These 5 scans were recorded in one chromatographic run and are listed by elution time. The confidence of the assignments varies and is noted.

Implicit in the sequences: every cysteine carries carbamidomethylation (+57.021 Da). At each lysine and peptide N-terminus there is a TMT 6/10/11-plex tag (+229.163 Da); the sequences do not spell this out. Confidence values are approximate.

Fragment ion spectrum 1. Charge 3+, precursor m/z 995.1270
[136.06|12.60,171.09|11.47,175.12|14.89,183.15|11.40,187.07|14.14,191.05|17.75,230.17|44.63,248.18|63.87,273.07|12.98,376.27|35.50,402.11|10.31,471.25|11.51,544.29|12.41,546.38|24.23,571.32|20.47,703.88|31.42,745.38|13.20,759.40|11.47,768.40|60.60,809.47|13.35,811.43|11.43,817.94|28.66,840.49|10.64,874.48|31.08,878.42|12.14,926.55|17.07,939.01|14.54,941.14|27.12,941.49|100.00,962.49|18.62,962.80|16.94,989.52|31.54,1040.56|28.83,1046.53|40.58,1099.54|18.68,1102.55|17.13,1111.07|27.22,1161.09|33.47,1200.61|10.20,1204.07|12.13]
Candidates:
* SSLSNCNS[Phospho]DSEQENISM[Oxidation]VEGLK picked at isotope +1, probability 0.10
* SSLSNCNSDSEQENIS[Phospho]M[Oxidation]VEGLK picked at isotope +1, probability 0.10
* SSLSNCNSDS[Phospho]EQENISM[Oxidation]VEGLK picked at isotope +1, probability 0.05
Localization is not certain.
Marked peaks for the leading candidate: y1 = 376.27; y3 = 546.38; y12²⁺ = 811.43; b6 = 878.42; intact tag = 230.17

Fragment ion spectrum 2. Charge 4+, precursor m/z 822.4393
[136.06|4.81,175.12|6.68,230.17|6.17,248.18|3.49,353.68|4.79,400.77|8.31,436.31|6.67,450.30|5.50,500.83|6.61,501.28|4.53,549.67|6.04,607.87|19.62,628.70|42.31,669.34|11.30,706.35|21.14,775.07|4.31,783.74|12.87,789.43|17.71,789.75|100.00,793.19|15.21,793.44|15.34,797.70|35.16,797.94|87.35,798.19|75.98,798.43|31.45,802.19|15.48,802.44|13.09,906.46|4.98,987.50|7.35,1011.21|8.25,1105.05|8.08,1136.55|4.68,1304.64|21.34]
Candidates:
* KVNVTVDYIRPAS[Phospho]PATETVPAFSER picked at isotope +1, probability 0.80
* KVNVTVDY[Phospho]IRPASPATETVPAFSER picked at isotope +1, probability 0.10
Localization is not certain.
Marked peaks for the leading candidate: y1 = 175.12; y6 = 706.35; y6²⁺ = 353.68; y8 = 906.46; y10 = 1136.55; y12 = 1304.64; b3²⁺ = 400.77; b4²⁺ = 450.30; b5²⁺ = 500.83; b7²⁺ = 607.87; b10³⁺ = 549.67; y18-H3PO4²⁺ = 987.50; intact tag = 230.17

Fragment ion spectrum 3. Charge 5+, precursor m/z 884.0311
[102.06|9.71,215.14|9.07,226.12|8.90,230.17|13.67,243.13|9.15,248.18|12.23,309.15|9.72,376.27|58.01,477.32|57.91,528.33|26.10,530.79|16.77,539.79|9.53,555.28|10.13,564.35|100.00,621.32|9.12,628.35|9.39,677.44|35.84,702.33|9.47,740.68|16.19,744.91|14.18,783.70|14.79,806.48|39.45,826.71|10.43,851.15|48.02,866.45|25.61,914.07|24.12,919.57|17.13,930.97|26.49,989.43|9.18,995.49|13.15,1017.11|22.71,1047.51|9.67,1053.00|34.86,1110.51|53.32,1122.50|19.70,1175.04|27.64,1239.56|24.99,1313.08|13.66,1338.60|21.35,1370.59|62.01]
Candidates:
* RKEAEGTEEGGEEEDDEEM[Oxidation]DPQTIDSLIELSTK picked at isotope +3, probability 0.90
* RKEAEGTEEGGEEEDDEEM[Oxidation]DPQ[Deamidated]TIDSLIELSTK picked at isotope +2, probability 0.05
A deamidated peptide is hard to tell from a heavier isotope of the unmodified one.
Chemical formula: C174[13C]12H301N42[15N]3O75S
Order taken from the database: R1-E9, G10-E12, P21-L27
Marked peaks for the leading candidate: y1 = 376.27; y2 = 477.32; y3 = 564.35; y4 = 677.44; y5 = 806.48; y6 = 919.57; b9²⁺ = 744.91; b12²⁺ = 866.45; b13²⁺ = 930.97; b14²⁺ = 995.49; b15²⁺ = 1053.00; b15³⁺ = 702.33; b16²⁺ = 1110.51; b16³⁺ = 740.68; b17²⁺ = 1175.04; b17³⁺ = 783.70; b18²⁺ = 1239.56; b18³⁺ = 826.71; b19²⁺ = 1313.08; b20²⁺ = 1370.59; b20³⁺ = 914.07; int. TI = 215.14; int. PQ = 226.12; int. IE = 243.13; int. PQTID = 555.28; Imm-E = 102.06; intact tag = 230.17

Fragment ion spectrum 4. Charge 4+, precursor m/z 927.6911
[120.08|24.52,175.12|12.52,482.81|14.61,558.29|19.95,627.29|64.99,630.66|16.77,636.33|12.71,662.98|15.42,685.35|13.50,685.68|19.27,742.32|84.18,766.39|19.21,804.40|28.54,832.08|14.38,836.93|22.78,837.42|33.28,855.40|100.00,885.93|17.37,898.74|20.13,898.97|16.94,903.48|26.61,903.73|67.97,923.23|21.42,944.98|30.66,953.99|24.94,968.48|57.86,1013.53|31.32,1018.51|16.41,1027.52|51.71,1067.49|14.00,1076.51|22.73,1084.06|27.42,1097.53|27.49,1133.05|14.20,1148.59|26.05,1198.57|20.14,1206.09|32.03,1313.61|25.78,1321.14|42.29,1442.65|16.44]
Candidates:
* RPSQGPPARS[Phospho]PSQDFSFIEDTEILDSAMYR picked at isotope +1, probability 0.55
* RPS[Phospho]QGPPARSPSQDFSFIEDTEILDSAMYR picked at isotope +1, probability 0.15
* RPSQGPPARSPS[Phospho]QDFSFIEDTEILDSAMYR picked at isotope +1, probability 0.15
Localization is not certain.
Marked peaks for the leading candidate: y1 = 175.12; y5 = 627.29; y6 = 742.32; y7 = 855.40; y8 = 968.48; y9 = 1097.53; y10 = 1198.57; y11 = 1313.61; y12 = 1442.65; b14²⁺ = 885.93; b17²⁺ = 1076.51; b18²⁺ = 1133.05; b16-H3PO4²⁺ = 953.99; b17-H3PO4²⁺ = 1027.52; b18-H3PO4²⁺ = 1084.06; b19-H3PO4²⁺ = 1148.59; b20-H3PO4²⁺ = 1206.09; b22-H3PO4²⁺ = 1321.14; Imm-F = 120.08

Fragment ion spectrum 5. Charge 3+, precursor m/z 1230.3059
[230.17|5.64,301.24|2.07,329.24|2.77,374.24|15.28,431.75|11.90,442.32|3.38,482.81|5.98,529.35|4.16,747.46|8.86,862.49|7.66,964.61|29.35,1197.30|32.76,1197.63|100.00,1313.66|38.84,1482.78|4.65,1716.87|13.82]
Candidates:
* VLSPLRS[Phospho]PPLIGSESAYESFLSADDKASGR picked at isotope +1, probability 0.55
Marked peaks: y5 = 747.46; y5²⁺ = 374.24; y6 = 862.49; y6²⁺ = 431.75; y12 = 1482.78; y23²⁺ = 1313.66; b1 = 329.24; b2 = 442.32; b3 = 529.35; b7-H3PO4 = 964.61; b7-H3PO4²⁺ = 482.81; a1 = 301.24; intact tag = 230.17

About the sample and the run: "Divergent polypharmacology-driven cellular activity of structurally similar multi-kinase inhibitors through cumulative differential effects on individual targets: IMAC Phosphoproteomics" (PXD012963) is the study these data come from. The origin of the sample is Homo sapiens. The study compares two structurally related multi-kinase inhibitors, foretinib and cabozantinib, in lung cancer cells to explain their different anticancer activity. This dataset holds IMAC phosphoproteomics of H1155 cells treated with either drug or DMSO in duplicate, with all six samples combined in one TMT 6-plex pool and split into fractions. Sample details: strain: NCI-H1155; material: cells; health: lung cancer cell line; dose: 1 µM; time: 3 h; extract: IMAC phosphopeptide enrichment; tmt channels: DMSO vehicle, foretinib, cabozantinib (duplicates each). Cleaved with trypsin. Recorded on Q Exactive.